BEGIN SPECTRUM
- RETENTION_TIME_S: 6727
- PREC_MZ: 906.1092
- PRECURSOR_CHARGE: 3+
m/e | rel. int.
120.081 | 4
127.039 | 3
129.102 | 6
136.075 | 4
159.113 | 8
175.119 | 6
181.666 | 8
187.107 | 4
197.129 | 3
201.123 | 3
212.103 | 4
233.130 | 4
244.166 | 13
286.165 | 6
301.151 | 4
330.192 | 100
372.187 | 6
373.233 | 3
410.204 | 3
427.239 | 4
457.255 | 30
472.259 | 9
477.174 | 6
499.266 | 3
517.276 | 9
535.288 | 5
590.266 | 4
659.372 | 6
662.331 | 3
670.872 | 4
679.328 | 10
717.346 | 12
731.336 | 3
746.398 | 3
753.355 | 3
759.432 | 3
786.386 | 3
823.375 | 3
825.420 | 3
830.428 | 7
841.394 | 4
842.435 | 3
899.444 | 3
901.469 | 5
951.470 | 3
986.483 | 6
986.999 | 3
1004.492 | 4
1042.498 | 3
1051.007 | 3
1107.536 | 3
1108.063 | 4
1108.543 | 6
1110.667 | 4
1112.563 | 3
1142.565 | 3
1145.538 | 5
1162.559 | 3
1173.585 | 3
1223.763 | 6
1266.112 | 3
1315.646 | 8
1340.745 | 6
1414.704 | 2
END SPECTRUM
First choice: SVNAMLEAGWDKVGIDEALGGMPMPK, probability 0.99
Elemental formula: C118H190N30O37S3
Error: -0.5 ppm
Bonds covered: 14 of 25
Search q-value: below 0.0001
From protein: Broad-specificity linear acyl-CoA dehydrogenase FadE5 (fadE5, O53666)
Position in protein: 83-108
Measured neutral mass: 2715.306 Da
Order taken from the database: S1-V2, A8-K12, G14-I15, D16-E17, G20-M22, P23-M24, P25-K26
Fragment matches: 129.10 = y1-H2O; 159.11 = a2; 187.11 = b2; 244.17 = y2; 301.15 = b3; 372.19 = b4; 472.26 = y4; 717.35 = y7; 786.39 = b15 2+; 830.43 = y8; 899.44 = b17-H2O 2+; 901.47 = y9; 986.48 = y19 2+; 1042.50 = y20-NH3 2+; 1051.01 = y20 2+; 1107.54 = y21 2+; 1145.54 = y11; 1162.56 = b23-H2O 2+; 1315.65 = y13; 1414.70 = y14

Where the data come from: Source species: Mycobacterium tuberculosis H37Rv. Digested with trypsin. Acquisition instrument: Orbitrap Eclipse.